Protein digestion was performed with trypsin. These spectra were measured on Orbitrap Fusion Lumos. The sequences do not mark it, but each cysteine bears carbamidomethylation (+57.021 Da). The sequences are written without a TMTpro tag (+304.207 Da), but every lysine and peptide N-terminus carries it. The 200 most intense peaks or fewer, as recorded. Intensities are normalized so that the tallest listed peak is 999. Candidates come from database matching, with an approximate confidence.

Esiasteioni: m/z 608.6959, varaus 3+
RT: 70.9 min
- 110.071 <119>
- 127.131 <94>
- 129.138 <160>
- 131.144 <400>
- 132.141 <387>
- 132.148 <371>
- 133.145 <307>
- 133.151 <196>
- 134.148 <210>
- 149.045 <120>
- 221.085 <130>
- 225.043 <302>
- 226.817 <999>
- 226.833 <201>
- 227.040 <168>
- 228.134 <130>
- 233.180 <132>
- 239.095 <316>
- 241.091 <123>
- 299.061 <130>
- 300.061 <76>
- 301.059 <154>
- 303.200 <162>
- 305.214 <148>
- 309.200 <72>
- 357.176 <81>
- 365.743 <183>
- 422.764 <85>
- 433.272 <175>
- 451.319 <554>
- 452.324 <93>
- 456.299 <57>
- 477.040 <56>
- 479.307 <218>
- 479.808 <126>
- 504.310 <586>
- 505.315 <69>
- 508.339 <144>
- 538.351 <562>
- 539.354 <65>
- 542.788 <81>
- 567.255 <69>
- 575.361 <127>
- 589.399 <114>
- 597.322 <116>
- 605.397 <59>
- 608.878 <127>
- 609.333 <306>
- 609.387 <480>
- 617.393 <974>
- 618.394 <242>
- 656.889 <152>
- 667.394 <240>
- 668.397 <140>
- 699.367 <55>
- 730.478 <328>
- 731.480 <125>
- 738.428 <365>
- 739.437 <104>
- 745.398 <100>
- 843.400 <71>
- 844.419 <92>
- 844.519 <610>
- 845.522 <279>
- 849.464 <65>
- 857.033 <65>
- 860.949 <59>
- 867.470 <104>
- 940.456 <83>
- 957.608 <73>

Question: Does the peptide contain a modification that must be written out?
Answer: No, there is none to report.

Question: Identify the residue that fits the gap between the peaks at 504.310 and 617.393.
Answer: The residue mass of leucine or isoleucine (L/I) is 113.084, which matches the gap of 113.083.

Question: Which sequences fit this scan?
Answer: QALLNLEAESK [secure]

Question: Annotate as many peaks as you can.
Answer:
617.393 → b(3)
844.519 → b(5)
504.310 → b(2)
538.351 → y(2)
451.319 → y(1)
131.144 → tag reporter
132.141 → tag reporter
132.148 → tag reporter
738.428 → y(4)
730.478 → b(4)
133.145 → tag reporter
845.522 → b(5) isotope
618.394 → b(3) isotope
667.394 → y(3)
134.148 → tag reporter
133.151 → tag reporter
433.272 → b(1)
129.138 → tag reporter
305.214 → tag ion
668.397 → y(3) isotope
228.134 → int(LN)
731.480 → b(4) isotope
589.399 → a(3)
739.437 → y(4) isotope
867.470 → y(5)
127.131 → tag reporter
452.324 → y(1) isotope
357.176 → int(NLE)
957.608 → b(6)
505.315 → b(2) isotope
539.354 → y(2) isotope
849.464 → y(5)-H2O